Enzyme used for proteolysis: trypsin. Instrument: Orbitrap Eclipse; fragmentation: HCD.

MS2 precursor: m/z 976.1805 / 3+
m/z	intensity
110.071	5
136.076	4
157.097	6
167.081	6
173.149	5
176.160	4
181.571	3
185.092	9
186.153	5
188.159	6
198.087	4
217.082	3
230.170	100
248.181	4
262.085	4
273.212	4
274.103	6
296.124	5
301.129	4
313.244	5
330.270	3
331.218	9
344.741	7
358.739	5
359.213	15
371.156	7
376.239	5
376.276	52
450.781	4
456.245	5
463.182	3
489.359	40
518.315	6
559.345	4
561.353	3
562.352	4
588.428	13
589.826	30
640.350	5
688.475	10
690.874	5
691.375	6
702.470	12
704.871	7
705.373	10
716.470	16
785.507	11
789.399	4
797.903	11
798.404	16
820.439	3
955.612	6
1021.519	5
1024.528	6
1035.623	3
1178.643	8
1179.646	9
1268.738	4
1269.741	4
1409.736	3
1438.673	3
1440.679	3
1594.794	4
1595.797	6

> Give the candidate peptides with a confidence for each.
(+229.16)-EK(+229.16)PSYDTEADPSEGLM(+15.99)NVLK(+229.16) (prob. 99%)

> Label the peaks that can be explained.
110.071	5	?
136.076	4	Imm-Y
157.097	6	PS-28 internal
167.081	6	PS-18 internal
173.149	5	?
176.160	4	?
181.571	3	?
185.092	9	PS internal
186.153	5	?
188.159	6	?
198.087	4	?
217.082	3	DT internal
230.170	100	tag ion
248.181	4	?
262.085	4	M(+15.99)N internal
273.212	4	?
274.103	6	SEG internal
296.124	5	?
301.129	4	?
313.244	5	?
330.270	3	?
331.218	9	a1
344.741	7	?
358.739	5	b2^2
359.213	15	b1
371.156	7	ADPS internal
376.239	5	?
376.276	52	y1
450.781	4	b4^2
456.245	5	?
463.182	3	PSYD internal
489.359	40	y2
518.315	6	?
559.345	4	?
561.353	3	?
562.352	4	?
588.428	13	y3
589.826	30	b6^2
640.350	5	b7^2
688.475	10	a2
690.874	5	?
691.375	6	?
702.470	12	y4
704.871	7	b8^2
705.373	10	b8^2+i
716.470	16	b2
785.507	11	y5-64
789.399	4	?
797.903	11	b10^2
798.404	16	b10^2+i
820.439	3	?
955.612	6	y7-64
1021.519	5	?
1024.528	6	?
1035.623	3	?
1178.643	8	b6
1179.646	9	b6+i
1268.738	4	y10-64
1269.741	4	y10-64+i
1409.736	3	?
1438.673	3	?
1440.679	3	?
1594.794	4	b10
1595.797	6	b10+i

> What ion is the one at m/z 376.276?
It is y1 at m/z 376.276: the last residue (K), charge 1+.

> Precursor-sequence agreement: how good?
m/z calculated: 976.1823. Resulting error: -1.8 ppm.